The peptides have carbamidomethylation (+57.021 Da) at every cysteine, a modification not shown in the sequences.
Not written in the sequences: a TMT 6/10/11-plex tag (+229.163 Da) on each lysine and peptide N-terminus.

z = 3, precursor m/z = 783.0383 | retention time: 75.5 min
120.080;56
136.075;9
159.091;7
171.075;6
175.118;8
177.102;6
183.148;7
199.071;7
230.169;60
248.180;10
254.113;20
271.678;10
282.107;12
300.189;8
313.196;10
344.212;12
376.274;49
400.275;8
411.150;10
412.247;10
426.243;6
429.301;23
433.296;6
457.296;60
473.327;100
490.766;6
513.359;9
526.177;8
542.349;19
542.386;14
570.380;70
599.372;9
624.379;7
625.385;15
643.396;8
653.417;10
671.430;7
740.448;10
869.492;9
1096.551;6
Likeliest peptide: GGQLS(ph)PVCNGGIM(ox)T(ph)PPK, probability 85% / something else, probability 15%
Molecular formula: C88[13C]8H163N23[15N]2O34P2S2 | Theoretical neutral mass: 2346.0920 Da | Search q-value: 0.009 | Protein's organism: Homo sapiens | Neutral mass: 2346.093 Da | Stretches of unproven order: G1-G2, Q3-T14
Fragment matches:
| m/z | ion |
|---|---|
| 376.27 | y(1)+ |
| 473.33 | y(2)+ |
| 570.38 | y(3)+ |
| 344.21 | b(2)+ |
| 653.42 | y(4)-H3PO4+ |
| 230.17 | cleaved tag |

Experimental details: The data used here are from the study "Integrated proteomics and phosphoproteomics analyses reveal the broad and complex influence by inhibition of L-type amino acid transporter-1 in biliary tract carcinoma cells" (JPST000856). Sample: Homo sapiens. Experimental condition: strain: KKU-213; material: biliary tract cancer cells; extract: IMAC phosphopeptide enrichment. Digest: trypsin. For these measurements the instrument was Q Exactive.